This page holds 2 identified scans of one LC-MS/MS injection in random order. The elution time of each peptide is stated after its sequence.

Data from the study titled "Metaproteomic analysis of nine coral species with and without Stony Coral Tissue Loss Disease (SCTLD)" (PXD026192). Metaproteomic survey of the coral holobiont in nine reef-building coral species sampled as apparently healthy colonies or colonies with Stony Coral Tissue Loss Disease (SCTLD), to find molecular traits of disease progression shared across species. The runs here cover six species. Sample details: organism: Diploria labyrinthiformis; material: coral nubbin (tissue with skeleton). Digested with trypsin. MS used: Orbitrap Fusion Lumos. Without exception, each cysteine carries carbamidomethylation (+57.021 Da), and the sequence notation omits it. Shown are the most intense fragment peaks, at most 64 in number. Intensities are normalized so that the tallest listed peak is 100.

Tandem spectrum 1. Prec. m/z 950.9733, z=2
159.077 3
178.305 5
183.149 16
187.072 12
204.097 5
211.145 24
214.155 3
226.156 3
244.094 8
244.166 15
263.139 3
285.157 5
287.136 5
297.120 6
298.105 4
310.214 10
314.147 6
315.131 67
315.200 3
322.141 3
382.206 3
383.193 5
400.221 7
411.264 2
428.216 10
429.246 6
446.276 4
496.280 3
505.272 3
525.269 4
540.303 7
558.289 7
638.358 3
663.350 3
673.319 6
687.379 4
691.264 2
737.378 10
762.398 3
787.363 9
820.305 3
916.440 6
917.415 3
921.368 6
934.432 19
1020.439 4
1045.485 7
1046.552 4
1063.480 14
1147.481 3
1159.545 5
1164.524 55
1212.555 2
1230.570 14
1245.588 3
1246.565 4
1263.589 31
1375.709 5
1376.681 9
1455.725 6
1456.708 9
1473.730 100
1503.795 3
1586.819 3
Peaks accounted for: 244.166 (y(2)) | 315.200 (y(3)) | 429.246 (y(4)) | 558.289 (y(5)) | 673.319 (y(6)) | 787.363 (y(7)) | 934.432 (y(8)) | 1063.480 (y(9)) | 1164.524 (y(10)) | 1263.589 (y(11)) | 1376.681 (y(12)) | 1473.730 (y(13)) | 737.378 (y(13)++) | 1586.819 (y(14)) | 187.072 (b(2)) | 315.131 (b(3)) | 428.216 (b(4)) | 525.269 (b(5)) | 638.358 (b(6)) | 226.156 (y(2)-H2O) | 917.415 (y(8)-NH3) | 1147.481 (y(10)-NH3) | 1245.588 (y(11)-H2O) | 1246.565 (y(11)-NH3) | 1455.725 (y(13)-H2O) | 1456.708 (y(13)-NH3) | 297.120 (b(3)-H2O) | 298.105 (b(3)-NH3) | 159.077 (a(2)) | 287.136 (a(3)) | 400.221 (a(4)) | 183.149 (int. LP-CO) | 211.145 (int. LP) | 244.094 (int. N(+0.98)Q) | 310.214 (int. PLV) | 411.264 (int. PLVT) | 540.303 (int. PLVTE) | 687.379 (int. PLVTEF)
Interpretation: AN(+0.98)QLPLVTEFNDENAPK
Posterior probability: 0.95
Retention time: 61.7 min

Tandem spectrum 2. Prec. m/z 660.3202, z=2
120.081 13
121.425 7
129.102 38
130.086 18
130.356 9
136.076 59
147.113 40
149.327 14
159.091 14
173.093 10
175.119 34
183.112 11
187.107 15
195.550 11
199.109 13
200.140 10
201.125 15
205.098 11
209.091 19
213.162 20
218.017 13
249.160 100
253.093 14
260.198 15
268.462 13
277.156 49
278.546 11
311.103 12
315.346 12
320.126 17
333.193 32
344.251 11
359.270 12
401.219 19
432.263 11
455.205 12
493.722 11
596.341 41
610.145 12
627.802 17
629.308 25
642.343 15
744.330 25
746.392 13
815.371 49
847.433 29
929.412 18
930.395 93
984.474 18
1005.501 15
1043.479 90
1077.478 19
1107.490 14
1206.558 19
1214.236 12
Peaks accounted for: 175.119 (y(1)) | 401.219 (y(3)) | 629.308 (y(5)) | 744.330 (y(6)) | 815.371 (y(7)) | 930.395 (y(8)) | 1043.479 (y(9)) | 277.156 (b(2)) | 249.160 (a(2)) | 136.076 (Imm-Y)
Interpretation: IYIDAN(+0.98)NNPER
Posterior probability: 0.90
Other possibilities: IYIDANNN(+0.98)PER (0.05)
The fragments leave the site open.
Retention time: 37.1 min